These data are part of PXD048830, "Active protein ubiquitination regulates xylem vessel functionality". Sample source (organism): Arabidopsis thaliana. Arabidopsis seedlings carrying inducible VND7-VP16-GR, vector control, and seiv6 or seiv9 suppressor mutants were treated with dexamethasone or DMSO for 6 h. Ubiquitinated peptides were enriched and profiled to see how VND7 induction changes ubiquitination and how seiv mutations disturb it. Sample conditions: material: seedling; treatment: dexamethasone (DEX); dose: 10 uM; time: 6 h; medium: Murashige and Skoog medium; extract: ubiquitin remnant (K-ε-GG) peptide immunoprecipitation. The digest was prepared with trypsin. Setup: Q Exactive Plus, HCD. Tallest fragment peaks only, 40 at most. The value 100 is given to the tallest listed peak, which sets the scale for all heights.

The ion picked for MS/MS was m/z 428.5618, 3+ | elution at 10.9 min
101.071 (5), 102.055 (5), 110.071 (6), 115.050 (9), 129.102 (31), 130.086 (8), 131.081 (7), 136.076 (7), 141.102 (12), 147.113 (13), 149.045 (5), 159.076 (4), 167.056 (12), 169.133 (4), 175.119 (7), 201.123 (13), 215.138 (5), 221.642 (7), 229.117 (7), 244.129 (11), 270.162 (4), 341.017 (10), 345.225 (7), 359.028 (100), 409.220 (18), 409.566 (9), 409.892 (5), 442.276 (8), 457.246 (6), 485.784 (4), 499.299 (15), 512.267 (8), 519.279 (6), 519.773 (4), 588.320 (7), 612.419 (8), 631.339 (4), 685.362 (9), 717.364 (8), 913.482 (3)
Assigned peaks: 101.071 (Imm-Q), 102.055 (Imm-E), 175.119 (y1), 201.123 (a2), 221.642 (y4(2+)), 229.117 (b2), 345.225 (y3), 442.276 (y4), 499.299 (y5), 519.279 (y9-H2O(2+)), 519.773 (y9-NH3(2+)), 685.362 (y7)
ID: VEQK(+114.04)GEGPGLR
Est. probability: 0.99
Not ruled out: -
PTMs: a diglycine remnant of ubiquitin on K4 | Calculated monoisotopic mass: 1282.6630 Da | Precursor mass error: +0.5 ppm | Measured neutral mass: 1282.664 Da